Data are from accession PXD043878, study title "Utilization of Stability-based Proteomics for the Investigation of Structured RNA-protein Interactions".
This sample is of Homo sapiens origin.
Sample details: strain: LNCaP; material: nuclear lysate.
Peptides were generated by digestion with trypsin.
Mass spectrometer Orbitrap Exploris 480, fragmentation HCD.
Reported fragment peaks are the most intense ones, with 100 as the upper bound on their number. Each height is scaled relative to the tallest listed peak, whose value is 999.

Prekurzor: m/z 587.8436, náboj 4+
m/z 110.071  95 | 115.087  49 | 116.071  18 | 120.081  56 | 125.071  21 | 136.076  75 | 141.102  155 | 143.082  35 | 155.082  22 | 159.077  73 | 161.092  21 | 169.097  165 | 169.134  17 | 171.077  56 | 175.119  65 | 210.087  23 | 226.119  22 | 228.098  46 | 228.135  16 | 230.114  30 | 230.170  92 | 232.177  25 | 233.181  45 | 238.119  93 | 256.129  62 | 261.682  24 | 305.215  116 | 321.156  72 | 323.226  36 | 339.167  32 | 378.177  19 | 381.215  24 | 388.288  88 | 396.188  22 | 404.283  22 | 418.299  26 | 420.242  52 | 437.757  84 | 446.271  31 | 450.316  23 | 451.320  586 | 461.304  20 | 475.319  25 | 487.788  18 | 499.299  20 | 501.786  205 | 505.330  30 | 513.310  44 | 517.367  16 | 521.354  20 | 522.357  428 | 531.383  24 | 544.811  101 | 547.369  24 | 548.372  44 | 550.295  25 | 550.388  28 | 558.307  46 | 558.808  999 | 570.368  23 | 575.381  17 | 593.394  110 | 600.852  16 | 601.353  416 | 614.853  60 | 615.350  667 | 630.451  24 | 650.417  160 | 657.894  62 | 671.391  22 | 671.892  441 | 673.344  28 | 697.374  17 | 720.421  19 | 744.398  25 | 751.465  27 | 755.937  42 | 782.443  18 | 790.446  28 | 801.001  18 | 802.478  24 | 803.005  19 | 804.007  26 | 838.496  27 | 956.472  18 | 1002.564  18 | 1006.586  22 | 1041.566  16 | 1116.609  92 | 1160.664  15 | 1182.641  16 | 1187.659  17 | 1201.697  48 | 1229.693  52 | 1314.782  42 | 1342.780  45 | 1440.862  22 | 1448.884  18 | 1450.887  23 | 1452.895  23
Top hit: [+304.2071]-DGRGALQNIIPASTGAAK[+304.2071] (near certain)
Precursor error: -0.7 ppm
Share of listed intensity explained: 68%
Cleavages seen: 14 of 17
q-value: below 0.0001
From protein: Glyceraldehyde-3-phosphate dehydrogenase (GAPDH, P04406)
Location: 198-215
Species: Homo sapiens
Measured neutral mass: 2347.345 Da
Peak labels: 451.320 y1+ +K[+304.2071], 522.357 y2+ +A, 261.682 y2++, 593.394 y3+ +A, 650.417 y4+ +G, 751.465 y5+ +T, 838.496 y6+ +S, 1006.586 y8+ +PA, 420.242 b1+ +[+304.2071]-D, 381.215 b5++, 437.757 b6++ +L, 1002.564 b7+ +Q, 501.786 b7++, 1116.609 b8+ +N, 558.808 b8++, 1229.693 b9+ +I, 615.350 b9++, 1342.780 b10+ +I, 671.892 b10++, 720.421 b11++ +P, 755.937 b12++ +A, 505.330 y2-NH3+, 575.381 y3-H2O+, 744.398 b5-NH3+, 550.295 b8-NH3++, 790.446 b13-H2O++, 1201.697 a9+, 1314.782 a10+, 115.087 int(AA-CO), 141.102 int(PA-CO), 143.082 int(AA), 159.077 int(AS), 169.097 int(PA), 228.135 int(NI), 230.114 int(TGA), 238.119 int(PAS-H2O), 256.129 int(PAS), 305.215 tag ion